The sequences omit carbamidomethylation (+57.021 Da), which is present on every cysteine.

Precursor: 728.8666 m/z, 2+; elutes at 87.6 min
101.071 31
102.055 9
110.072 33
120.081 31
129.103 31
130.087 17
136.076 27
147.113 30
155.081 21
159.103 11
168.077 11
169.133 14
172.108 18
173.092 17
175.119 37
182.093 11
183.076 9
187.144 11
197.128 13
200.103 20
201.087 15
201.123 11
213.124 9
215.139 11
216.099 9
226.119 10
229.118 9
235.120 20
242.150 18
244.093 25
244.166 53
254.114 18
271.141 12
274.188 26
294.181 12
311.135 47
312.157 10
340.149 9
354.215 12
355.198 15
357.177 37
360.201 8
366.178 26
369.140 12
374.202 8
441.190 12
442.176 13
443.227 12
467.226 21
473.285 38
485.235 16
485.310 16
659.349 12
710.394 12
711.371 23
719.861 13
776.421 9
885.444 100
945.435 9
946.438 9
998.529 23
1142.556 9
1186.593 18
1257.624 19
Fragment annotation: 175.119 y1 +R; 360.201 y3 +GQ; 473.285 y4 +I; 659.349 y6 +AD; 885.444 y8 +PE; 443.227 y8^2; 998.529 y9 +L; 1186.593 y11 +GM; 1257.624 y12 +A; 200.103 b2 +QA; 271.141 b3 +A; 182.093 b2-H2O; 183.076 b2-NH3; 254.114 b3-NH3; 311.135 b4-NH3; 441.190 b5-H2O; 442.176 b5-NH3; 101.071 a1; 172.108 a2; 719.861 precursor-H2O^2; 357.177 internal ADIG; 102.055 imm(E)
Possible sequences:
  QAAGMLPEADIGQR (99%)
PTMs: none
Precursor mass error: +3.2 ppm
Share of listed intensity explained: 42%
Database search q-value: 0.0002
From protein: FERM domain-containing protein (tln-1, G5EGK1)
Neutral mass: 1455.719 Da

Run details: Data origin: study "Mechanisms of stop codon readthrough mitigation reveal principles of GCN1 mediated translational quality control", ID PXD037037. Species listed for the study: Caenorhabditis elegans and Homo sapiens. Digest: trypsin. Mass spectrometer Q Exactive HF, fragmentation HCD.